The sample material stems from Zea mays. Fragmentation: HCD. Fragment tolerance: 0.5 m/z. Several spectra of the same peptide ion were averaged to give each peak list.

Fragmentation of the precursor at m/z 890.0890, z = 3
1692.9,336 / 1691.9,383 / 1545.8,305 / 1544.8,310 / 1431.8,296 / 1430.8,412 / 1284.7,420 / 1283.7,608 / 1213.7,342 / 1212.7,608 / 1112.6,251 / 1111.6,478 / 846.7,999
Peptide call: TFTDGDQLVFNFATGNHDVVEVDK
Est. probability: 90%
Also possible: none found
Modifications: none | Elemental formula: C118H174N30O41 | Calculated mass: 2667.2453 Da | Order taken from the database: T1-V9, G15-K24
Peak assignments: y(15)^2 846.7, y(11) 1212.7, y(12) 1283.7, y(10) 1111.6, y(12)+i 1284.7, y(13) 1430.8, y(15) 1691.9, y(11)+i 1213.7, y(15)+i 1692.9, y(14) 1544.8, y(14)+i 1545.8, y(13)+i 1431.8, y(10)+i 1112.6